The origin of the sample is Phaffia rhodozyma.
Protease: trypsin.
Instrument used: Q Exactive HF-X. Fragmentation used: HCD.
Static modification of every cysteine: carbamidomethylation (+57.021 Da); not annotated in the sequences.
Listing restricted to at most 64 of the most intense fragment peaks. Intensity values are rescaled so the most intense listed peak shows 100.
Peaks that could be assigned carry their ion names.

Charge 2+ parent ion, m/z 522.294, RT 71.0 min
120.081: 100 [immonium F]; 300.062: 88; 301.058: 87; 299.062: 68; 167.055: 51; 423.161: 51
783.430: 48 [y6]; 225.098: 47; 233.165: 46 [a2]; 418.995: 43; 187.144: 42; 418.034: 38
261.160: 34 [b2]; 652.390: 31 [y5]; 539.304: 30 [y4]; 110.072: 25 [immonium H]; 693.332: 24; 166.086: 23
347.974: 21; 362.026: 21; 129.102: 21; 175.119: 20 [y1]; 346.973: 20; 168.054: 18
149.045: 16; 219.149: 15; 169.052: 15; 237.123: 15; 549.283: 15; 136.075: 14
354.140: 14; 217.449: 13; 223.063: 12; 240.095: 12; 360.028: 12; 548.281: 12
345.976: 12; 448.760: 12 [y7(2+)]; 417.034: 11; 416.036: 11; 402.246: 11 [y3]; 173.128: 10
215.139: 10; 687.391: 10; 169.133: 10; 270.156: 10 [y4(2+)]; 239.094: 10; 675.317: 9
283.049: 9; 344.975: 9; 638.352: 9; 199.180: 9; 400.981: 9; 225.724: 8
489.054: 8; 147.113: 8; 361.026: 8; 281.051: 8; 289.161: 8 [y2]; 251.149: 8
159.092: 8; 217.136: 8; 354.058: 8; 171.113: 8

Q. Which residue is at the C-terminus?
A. Arginine, i.e. R.

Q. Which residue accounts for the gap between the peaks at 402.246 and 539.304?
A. The gap amounts to 137.058; the matching residue is histidine (H) at residue mass 137.059.

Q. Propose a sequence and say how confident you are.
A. FLMLHLNR
Match confidence: almost certain, 99%

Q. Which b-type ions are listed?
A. b2.

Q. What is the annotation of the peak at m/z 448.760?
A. The signal at m/z 448.760 is annotated y7(2+): the last 7 residues (LMLHLNR), charge 2+.